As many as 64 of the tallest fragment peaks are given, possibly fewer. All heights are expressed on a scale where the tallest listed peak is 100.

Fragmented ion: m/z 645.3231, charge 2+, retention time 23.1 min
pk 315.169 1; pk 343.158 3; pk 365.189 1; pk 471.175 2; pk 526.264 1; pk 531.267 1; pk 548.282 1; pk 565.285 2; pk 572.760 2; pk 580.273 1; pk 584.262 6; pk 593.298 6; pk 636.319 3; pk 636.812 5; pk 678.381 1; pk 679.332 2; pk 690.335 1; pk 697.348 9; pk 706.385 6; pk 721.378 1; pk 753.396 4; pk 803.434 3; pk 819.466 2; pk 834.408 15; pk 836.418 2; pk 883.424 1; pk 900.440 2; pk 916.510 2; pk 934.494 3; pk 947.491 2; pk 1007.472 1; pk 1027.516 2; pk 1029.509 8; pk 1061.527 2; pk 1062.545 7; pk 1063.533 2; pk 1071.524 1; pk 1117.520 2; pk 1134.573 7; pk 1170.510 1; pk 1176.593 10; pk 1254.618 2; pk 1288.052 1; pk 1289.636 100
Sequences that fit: {"IDNLHIIDEAH": 0.99}
Molecular formula: C56H88N16O19 | Monoisotopic mass: 1288.6412 Da | Mass error: -7.4 ppm | Species: Periconia digitata | Peptide ends: one end was not made by the enzyme | Residues whose order the peaks leave open: I1-D2
Ions assigned: 1289.636 prec | 834.408 y(7) | 697.348 y(6) | 1134.573 b(10) | 706.385 b(6) | 584.262 y(5) | 593.298 b(5) | 636.812 prec-NH3++ | 343.158 b(3) | 934.494 b(8) | 636.319 prec-H2O++ | 1063.533 b(9) | 947.491 y(8) | 819.466 b(7) | 679.332 y(6)-H2O | 1061.527 y(9) | 471.175 y(4) | 531.267 y(9)++ | 365.189 int. NLH | 580.273 y(10)-NH3++ | 315.169 a(3)

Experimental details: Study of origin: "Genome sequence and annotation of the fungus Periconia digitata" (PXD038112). This one is from Periconia digitata. Recorded for this sample: strain: Y3 (CNCM I-4278); material: mycelium. Enzyme used for proteolysis: trypsin. Note that the instrument was timsTOF Pro.